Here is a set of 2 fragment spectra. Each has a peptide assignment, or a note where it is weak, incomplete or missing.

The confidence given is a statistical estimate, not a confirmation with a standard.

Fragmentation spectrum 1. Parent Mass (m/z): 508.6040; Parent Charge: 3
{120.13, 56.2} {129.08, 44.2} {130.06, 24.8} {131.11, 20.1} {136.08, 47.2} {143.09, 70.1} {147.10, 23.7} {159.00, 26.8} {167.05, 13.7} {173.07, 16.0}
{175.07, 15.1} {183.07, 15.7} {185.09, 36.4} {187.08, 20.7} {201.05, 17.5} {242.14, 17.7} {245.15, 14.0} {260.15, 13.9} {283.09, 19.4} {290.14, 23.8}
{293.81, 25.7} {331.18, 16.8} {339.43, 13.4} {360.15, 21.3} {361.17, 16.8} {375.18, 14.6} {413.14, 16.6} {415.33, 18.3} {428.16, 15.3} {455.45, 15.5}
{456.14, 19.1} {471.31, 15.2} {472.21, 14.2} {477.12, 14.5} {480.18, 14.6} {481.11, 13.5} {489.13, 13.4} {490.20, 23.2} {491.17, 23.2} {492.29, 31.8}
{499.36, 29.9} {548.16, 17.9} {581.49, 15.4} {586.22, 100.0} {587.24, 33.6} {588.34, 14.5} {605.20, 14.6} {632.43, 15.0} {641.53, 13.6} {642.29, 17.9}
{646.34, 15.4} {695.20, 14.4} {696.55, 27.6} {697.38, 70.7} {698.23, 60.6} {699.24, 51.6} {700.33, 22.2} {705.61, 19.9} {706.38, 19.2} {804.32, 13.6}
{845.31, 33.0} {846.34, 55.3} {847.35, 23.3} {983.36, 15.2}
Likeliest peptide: IQE(+57.02)LHFLPEQGR
ID confidence: 0.80
Competing matches: (+57.02)-IQELHFLPEQGR (0.05); anything else (0.15)
Peak labels under the best match:
  175.07 y1+
  360.15 y3+
  489.13 y4+
  245.15 y4++
  586.22 y5+
  293.81 y5++
  846.34 y7+
  983.36 y8+
  492.29 y8++
  242.14 b2+
  428.16 b3+
  413.14 b6++
  120.13 imm F
  587.24 y5+ iso1
  847.35 y7+ iso1

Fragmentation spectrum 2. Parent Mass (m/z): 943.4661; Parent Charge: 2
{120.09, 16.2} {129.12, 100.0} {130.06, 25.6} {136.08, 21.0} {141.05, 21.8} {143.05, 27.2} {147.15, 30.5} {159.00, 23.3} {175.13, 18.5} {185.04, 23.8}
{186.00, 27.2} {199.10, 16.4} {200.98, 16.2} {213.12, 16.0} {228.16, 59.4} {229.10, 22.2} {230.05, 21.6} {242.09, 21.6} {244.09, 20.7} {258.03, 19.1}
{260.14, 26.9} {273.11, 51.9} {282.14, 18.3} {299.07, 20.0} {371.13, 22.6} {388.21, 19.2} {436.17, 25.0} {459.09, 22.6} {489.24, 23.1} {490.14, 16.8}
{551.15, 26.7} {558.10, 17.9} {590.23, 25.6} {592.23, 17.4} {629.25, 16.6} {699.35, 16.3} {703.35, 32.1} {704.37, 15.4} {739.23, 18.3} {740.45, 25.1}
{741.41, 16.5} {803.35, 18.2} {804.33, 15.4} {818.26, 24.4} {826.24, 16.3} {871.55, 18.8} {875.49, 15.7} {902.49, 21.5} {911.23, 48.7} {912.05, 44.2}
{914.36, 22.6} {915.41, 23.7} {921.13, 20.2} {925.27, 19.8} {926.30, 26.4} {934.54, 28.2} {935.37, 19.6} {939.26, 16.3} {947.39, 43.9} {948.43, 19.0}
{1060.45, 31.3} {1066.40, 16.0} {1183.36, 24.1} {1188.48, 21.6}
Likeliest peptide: (+57.02)-SKYDM(+15.99)QIEDLTTQLK
ID confidence: 0.80
Competing matches: SK(+57.02)YDM(+15.99)QIEDLTTQLK (0.05); anything else (0.15)
Protein match: Uncharacterized protein (A0A913WWE5) | Residues: 2690-2704
Peak labels under the best match:
  147.15 y1+
  260.14 y2+
  388.21 y3+
  489.24 y4+
  590.23 y5+
  703.35 y6+
  818.26 y7+
  947.39 y8+
  1060.45 y9+
  1188.48 y10+
  871.55 y14++
  273.11 b2+
  436.17 b3+
  551.15 b4+
  826.24 b6+
  939.26 b7+
  1183.36 b9+
  699.35 b11++
  129.12 y1-H2O+
  242.09 y2-H2O+
  371.13 y3-NH3+
  934.54 prec-H2O++
  136.08 imm Y
  704.37 y6+ iso1
  948.43 y8+ iso1

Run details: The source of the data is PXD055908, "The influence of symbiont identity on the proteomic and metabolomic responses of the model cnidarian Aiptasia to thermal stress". The sample was sourced from Exaiptasia diaphana. Conditions of this sample: material: host tissue fraction (symbionts removed). Proteins were cut into peptides with trypsin. The instrument was Orbitrap Fusion Lumos, and the fragmentation method was HCD. Fragment masses are of low resolution, good to about 0.5 m/z.